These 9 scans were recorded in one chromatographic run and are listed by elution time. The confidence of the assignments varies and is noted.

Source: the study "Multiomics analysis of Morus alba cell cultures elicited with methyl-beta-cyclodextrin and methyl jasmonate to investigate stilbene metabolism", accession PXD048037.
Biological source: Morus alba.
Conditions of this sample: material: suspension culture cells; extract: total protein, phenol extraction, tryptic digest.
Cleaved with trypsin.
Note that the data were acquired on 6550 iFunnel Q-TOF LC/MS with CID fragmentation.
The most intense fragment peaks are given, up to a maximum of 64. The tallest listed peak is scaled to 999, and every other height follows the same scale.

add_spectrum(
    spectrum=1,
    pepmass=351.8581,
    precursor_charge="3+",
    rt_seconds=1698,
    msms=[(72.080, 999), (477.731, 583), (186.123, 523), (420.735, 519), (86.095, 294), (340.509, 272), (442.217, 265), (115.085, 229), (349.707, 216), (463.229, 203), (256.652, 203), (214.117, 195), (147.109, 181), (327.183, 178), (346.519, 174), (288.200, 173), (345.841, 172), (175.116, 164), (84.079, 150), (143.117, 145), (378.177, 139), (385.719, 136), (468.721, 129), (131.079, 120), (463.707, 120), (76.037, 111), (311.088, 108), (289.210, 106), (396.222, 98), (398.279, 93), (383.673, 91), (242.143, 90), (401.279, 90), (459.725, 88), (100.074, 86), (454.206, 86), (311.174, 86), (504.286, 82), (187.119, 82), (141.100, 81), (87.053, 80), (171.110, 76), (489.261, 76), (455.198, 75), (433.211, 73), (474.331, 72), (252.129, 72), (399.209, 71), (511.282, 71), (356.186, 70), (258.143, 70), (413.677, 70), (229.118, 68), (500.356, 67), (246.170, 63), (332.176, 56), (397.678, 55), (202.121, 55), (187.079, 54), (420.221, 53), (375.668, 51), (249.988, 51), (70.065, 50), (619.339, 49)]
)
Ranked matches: not identified
Precursor neutral mass: 1052.552 Da

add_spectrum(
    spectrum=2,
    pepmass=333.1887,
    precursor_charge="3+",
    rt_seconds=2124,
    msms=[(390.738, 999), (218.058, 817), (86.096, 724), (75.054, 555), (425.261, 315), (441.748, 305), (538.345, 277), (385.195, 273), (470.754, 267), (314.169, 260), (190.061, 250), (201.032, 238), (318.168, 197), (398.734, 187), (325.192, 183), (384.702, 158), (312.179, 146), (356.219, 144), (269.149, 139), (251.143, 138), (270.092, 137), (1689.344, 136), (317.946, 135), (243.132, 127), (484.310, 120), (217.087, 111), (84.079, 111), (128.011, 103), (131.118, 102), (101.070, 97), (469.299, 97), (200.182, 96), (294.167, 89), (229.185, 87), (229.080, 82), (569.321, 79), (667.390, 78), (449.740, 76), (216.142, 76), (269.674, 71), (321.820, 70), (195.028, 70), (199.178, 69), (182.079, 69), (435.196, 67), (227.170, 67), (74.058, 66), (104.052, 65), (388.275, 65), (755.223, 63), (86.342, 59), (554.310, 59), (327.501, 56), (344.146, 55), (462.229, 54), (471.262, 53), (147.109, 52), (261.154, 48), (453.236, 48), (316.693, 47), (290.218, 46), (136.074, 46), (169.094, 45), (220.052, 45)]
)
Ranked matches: no reliable match
Precursor neutral mass: 996.544 Da

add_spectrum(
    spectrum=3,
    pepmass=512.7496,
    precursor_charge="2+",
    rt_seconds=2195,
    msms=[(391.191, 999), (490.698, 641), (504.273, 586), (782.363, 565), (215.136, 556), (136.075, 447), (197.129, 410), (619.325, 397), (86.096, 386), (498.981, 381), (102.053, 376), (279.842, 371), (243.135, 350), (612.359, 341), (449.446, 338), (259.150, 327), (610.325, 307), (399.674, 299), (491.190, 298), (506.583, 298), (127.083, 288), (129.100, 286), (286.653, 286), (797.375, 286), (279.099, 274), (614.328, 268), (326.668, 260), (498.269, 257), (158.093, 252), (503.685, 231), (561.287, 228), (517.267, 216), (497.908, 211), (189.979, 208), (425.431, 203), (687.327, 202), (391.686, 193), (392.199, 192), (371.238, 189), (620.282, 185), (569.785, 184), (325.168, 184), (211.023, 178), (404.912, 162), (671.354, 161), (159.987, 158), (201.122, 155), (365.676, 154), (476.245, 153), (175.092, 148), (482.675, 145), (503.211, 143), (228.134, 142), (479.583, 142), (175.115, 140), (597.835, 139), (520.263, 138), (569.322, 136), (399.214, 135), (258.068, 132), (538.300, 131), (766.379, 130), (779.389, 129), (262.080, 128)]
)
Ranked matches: unidentified
Precursor neutral mass: 1023.485 Da

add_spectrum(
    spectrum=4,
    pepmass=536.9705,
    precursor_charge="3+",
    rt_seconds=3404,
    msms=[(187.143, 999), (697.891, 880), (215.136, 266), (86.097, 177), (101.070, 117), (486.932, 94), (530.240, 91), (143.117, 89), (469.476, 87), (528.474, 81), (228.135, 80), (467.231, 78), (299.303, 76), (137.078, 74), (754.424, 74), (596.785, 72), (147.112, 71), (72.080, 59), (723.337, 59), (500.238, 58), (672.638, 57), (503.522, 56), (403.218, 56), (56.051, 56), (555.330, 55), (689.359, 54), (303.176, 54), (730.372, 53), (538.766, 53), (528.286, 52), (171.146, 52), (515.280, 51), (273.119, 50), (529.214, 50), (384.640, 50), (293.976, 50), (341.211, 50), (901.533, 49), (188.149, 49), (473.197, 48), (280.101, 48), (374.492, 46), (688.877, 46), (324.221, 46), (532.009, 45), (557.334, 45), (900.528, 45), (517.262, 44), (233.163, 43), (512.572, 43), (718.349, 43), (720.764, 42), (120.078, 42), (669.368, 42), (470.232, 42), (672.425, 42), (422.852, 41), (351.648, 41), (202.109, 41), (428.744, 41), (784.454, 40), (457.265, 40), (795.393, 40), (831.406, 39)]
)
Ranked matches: no peptide assigned
Precursor neutral mass: 1607.890 Da

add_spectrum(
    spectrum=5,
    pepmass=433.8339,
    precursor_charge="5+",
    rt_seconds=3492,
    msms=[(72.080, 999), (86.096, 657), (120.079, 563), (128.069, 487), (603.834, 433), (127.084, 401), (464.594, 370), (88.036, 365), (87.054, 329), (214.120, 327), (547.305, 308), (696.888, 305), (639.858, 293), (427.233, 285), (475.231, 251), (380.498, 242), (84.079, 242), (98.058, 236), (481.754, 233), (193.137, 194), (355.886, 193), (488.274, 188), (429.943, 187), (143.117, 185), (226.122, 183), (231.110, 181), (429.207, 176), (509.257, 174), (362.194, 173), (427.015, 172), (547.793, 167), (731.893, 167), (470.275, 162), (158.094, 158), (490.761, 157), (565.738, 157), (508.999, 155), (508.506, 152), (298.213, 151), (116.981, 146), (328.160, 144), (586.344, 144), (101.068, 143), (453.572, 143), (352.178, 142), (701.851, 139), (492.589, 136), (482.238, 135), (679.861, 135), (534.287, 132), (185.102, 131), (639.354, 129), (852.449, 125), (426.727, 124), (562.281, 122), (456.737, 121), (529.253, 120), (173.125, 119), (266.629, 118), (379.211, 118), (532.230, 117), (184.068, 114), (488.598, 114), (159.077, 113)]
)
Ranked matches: not identified
Precursor neutral mass: 2164.133 Da

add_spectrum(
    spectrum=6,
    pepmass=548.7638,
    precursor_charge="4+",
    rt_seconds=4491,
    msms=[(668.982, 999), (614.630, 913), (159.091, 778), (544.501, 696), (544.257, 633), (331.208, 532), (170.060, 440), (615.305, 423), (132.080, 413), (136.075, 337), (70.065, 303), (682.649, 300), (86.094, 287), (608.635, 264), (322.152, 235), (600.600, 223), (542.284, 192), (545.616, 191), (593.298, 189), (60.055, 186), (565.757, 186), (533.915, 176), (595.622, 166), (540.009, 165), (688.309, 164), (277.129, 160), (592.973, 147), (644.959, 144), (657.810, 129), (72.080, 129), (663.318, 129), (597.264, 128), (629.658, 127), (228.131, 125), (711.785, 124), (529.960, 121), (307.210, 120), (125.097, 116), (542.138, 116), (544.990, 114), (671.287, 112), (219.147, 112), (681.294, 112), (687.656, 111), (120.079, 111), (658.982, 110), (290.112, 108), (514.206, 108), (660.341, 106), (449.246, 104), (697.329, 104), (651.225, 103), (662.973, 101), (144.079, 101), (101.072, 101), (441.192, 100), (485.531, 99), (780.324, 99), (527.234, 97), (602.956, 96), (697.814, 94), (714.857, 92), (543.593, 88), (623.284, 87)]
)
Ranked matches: no peptide assigned
Precursor neutral mass: 2191.026 Da

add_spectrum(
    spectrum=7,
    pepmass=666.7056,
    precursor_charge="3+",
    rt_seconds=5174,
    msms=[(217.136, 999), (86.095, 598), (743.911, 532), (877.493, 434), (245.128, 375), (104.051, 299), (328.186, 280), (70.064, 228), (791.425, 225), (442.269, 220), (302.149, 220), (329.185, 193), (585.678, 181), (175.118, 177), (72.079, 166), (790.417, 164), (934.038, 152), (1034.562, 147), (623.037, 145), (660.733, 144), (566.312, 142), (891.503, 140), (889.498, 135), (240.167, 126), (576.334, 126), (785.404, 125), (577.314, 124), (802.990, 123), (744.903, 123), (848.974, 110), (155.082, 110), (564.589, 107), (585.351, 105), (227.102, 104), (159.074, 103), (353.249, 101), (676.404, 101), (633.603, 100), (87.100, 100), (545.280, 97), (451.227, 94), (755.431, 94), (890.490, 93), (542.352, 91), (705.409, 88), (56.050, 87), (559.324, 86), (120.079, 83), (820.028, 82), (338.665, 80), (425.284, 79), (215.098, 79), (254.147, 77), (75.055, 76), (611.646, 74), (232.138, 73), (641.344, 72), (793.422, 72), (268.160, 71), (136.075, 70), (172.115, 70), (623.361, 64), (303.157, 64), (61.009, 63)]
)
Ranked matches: unassigned
Precursor neutral mass: 1997.095 Da

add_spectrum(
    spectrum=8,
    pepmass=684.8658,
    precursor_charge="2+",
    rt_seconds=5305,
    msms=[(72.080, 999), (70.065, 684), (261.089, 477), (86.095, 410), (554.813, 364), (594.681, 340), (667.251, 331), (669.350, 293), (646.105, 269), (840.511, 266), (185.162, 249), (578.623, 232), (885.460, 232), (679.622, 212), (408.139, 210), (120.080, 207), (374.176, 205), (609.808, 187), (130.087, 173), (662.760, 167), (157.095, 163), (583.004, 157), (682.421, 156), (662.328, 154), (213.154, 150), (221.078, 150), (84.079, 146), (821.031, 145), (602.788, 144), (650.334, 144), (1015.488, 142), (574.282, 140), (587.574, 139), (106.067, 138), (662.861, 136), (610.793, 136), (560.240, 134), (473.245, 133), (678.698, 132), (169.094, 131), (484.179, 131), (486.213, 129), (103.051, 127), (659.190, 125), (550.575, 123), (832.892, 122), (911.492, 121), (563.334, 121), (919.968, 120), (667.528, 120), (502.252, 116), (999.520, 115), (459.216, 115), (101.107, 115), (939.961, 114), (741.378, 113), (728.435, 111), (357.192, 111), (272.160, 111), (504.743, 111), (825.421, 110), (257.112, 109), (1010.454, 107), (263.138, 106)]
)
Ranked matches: unassigned
Precursor neutral mass: 1367.717 Da

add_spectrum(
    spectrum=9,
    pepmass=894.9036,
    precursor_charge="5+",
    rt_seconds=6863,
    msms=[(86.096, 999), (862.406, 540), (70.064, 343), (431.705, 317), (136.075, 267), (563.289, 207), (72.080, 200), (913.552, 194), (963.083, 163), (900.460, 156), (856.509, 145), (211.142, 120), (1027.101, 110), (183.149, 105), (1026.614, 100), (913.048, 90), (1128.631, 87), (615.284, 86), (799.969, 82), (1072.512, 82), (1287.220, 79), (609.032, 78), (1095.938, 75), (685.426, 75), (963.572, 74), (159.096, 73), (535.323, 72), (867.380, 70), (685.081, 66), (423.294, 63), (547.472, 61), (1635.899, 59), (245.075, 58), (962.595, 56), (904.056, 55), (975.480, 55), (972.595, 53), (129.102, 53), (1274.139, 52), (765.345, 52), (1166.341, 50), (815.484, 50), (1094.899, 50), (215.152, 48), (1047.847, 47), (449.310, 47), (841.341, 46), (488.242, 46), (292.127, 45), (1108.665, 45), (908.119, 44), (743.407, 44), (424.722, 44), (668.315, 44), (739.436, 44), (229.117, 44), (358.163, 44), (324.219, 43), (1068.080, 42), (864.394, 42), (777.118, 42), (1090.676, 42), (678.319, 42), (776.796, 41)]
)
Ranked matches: not identified
Precursor neutral mass: 4469.482 Da